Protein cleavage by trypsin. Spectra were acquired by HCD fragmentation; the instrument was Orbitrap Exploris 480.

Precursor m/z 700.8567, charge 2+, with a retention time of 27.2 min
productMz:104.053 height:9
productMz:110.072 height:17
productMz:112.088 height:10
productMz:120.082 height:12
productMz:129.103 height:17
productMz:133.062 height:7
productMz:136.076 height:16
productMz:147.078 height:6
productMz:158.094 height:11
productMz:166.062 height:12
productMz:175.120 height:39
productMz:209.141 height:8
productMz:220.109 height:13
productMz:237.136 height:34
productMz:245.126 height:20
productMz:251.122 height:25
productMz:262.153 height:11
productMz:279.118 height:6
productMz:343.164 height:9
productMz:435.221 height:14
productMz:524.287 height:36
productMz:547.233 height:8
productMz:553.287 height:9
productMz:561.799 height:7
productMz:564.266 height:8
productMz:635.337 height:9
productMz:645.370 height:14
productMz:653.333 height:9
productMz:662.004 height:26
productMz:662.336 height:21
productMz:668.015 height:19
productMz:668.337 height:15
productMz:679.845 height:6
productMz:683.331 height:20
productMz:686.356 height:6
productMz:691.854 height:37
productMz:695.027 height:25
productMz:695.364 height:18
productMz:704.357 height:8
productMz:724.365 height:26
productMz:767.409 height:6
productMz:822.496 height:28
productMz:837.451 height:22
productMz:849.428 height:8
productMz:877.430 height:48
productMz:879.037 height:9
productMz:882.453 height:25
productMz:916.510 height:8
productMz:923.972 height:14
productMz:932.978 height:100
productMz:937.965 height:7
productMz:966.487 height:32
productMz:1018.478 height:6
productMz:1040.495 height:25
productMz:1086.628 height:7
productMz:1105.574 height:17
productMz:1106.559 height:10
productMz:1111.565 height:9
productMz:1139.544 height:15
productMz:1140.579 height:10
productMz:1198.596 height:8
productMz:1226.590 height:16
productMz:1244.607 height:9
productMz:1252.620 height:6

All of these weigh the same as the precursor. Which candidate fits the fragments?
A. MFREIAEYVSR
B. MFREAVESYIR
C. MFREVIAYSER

The answer is A. b and y ions that find a matching peak: 16 for A, 9 for B and 9 for C.

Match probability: 0.99
What each peak is:
104.05  imm. M
112.09  imm. R-NH3
120.08  imm. F
136.08  imm. Y
158.09  y1-NH3
175.12  y1
245.13  y2-NH3
251.12  a2
262.15  y2
279.12  b2
435.22  b3
524.29  y4
547.23  b4-NH3
553.29  y9-NH3^2+
561.80  y9^2+
564.27  b4
635.34  y10^2+
653.33  y5
691.85  prec-H2O^2+
724.37  y6
837.45  y7
877.43  b7
966.49  y8
1040.50  b8
1105.57  y9-NH3
1111.57  a9
1139.54  b9
1198.60  a10
1226.59  b10
1252.62  y10-NH3